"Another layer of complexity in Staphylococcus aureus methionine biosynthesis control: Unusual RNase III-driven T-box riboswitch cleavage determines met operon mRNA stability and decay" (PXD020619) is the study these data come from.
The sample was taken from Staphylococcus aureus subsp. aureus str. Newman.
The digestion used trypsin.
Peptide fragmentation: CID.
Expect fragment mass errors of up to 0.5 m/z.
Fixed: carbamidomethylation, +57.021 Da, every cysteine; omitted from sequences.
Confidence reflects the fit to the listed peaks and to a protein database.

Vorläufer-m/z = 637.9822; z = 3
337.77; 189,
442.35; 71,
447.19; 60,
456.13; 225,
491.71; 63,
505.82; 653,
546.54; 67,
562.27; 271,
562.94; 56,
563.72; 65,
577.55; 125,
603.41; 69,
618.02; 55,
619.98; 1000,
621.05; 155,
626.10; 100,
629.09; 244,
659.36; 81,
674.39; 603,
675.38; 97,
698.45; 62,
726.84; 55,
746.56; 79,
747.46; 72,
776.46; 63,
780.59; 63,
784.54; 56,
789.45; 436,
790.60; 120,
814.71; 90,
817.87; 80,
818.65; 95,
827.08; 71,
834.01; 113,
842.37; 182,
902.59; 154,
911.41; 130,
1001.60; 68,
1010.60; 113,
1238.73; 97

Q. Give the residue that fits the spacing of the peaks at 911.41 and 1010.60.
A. The gap equals 99.19 and corresponds to valine (V), which has a residue mass of 99.07.

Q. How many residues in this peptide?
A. Its length is 17 residues.

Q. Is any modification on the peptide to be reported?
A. Modifications to report: none.

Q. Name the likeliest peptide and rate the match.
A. HGHSYDTIVIDPPSFAR (near certain)

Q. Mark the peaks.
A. y6++ or b9+++ = 337.77; b8++ = 456.13; b9++ = 505.82; b10++ = 562.27; y5+ = 577.55; b11++ = 619.98; b12-H2O++ = 659.36; y6+ = 674.39; y6+ M+1 = 675.38; y7+ = 789.45; y7+ M+1 = 790.60; b15++ = 834.01; y8+ = 902.59; b8+ = 911.41; y9+ = 1001.60; b9+ = 1010.60; b11+ = 1238.73